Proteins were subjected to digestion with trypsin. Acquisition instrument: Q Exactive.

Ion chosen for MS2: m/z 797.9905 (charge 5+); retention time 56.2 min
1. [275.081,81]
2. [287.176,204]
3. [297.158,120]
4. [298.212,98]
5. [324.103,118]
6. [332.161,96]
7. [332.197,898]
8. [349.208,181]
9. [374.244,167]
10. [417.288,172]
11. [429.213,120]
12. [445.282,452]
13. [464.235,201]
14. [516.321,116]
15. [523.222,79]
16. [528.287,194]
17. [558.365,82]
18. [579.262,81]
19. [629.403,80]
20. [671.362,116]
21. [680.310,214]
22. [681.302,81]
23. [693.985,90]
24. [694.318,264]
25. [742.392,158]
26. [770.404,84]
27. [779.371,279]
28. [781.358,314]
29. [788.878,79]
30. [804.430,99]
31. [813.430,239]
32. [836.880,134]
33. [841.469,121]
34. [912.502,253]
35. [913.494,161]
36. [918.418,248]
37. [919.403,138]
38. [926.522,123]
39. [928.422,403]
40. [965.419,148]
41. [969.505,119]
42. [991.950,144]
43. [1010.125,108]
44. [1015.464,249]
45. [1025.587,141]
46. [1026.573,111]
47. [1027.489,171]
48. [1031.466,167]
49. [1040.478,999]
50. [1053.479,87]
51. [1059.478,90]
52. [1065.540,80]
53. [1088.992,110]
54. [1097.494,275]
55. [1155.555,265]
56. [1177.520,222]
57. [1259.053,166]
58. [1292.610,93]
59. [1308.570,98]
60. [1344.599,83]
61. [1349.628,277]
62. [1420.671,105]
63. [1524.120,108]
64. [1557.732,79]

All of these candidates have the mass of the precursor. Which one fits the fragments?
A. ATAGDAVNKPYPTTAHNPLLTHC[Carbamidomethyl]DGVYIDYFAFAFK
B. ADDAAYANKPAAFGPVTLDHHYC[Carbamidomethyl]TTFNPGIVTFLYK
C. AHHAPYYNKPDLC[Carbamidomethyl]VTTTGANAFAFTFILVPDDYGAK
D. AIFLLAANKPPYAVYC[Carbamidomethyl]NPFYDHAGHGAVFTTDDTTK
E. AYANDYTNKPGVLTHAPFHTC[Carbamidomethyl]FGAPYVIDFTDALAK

D fits best. Number of matched b and y ions: 0 for A, 2 for B, 0 for C, 27 for D and 0 for E.

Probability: 99%
Peak labels:
- 275.081: internal C[Carbamidomethyl]N
- 298.212: internal LLA
- 324.103: internal YC[Carbamidomethyl]
- 332.161: internal PYA
- 332.197: b3
- 349.208: y3
- 374.244: internal IFL
- 417.288: a4
- 429.213: internal PPYA
- 445.282: b4
- 464.235: y4
- 523.222: internal PFYD
- 558.365: b5
- 579.262: y5
- 629.403: b6
- 680.310: y6
- 693.985: y19+++
- 779.371: y15++
- 781.358: y7
- 836.880: y16++
- 918.418: y17++
- 928.422: y8
- 991.950: y18++
- 1015.464: y27+++
- 1027.489: y9
- 1031.466: y19-H2O++
- 1040.478: y19++
- 1088.992: y20-NH3++
- 1097.494: y20++
- 1155.555: y11
- 1177.520: y21++
- 1259.053: y22++
- 1292.610: y12
- 1308.570: y23++
- 1349.628: y13
- 1420.671: y14
- 1557.732: y15